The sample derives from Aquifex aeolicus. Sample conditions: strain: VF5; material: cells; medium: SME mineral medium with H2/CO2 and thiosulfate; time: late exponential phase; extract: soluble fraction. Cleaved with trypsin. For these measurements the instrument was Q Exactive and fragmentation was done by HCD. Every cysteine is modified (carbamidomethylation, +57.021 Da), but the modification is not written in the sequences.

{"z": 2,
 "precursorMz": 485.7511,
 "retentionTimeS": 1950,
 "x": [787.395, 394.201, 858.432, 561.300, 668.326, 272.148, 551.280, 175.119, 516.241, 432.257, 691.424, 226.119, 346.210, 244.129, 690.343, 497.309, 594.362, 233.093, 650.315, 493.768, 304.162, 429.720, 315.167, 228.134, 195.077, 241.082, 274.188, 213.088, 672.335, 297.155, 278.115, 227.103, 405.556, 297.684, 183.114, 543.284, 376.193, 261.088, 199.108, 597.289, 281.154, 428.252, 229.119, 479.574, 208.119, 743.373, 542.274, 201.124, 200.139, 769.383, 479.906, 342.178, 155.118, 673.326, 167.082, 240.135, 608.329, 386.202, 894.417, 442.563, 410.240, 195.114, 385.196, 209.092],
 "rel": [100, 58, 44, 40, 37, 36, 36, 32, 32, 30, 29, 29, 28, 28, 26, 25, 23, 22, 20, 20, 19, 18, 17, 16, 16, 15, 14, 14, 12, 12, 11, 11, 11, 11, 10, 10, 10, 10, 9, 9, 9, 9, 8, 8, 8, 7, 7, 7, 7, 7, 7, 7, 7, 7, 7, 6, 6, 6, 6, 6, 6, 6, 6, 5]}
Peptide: LNNIPEDR (very likely)
Formula: C40H67N13O15; Matched intensity: 11%; Bond coverage: 4 of 7; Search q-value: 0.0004; Stretches of unproven order: L1-N2, P5-D7
Annotated peaks:
- 175.119: y1
- 200.139: a2
- 228.134: b2
- 315.167: y5^2+
- 342.178: b3
- 516.241: y4
- 743.373: y6